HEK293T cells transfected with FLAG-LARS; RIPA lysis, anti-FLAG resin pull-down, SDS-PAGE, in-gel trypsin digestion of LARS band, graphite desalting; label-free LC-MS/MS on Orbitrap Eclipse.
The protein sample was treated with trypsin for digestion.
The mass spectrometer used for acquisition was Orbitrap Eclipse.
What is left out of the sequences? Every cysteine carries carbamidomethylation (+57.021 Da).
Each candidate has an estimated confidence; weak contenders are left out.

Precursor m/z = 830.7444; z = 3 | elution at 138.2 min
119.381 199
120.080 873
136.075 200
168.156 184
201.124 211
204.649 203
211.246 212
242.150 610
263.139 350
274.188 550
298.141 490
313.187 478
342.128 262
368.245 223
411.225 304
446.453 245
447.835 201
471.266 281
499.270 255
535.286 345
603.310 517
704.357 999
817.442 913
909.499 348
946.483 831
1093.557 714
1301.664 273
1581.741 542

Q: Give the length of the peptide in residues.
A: 21 amino acid residues.

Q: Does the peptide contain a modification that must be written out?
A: The answer is no.

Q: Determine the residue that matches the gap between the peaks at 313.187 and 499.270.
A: Peak-to-peak difference 186.083; matches tryptophan (W), residue mass 186.079.

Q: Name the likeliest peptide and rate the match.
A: LQAWPAELPDEFFELTVDDVR (99%)

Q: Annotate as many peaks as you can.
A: 120.08 = imm(F); 201.12 = internal-TV; 242.15 = b2+; 274.19 = y2+; 298.14 = internal-PAE; 313.19 = b3+; 342.13 = internal-PDE; 411.23 = internal-PAEL; 499.27 = b4+; 603.31 = y5+; 704.36 = y6+; 817.44 = y7+; 946.48 = y8+; 1093.56 = y9+; 1581.74 = y13+

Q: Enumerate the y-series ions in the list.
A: y2, y5, y6, y7, y8, y9 and y13.

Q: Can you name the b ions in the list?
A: b2, b3 and b4.

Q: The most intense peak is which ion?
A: The annotation at m/z 704.357 is y6+, which stands for the last 6 residues (TVDDVR), charge 1+.

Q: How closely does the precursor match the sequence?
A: Taking 830.7444 as the calculated m/z, the error equals 0.0 ppm.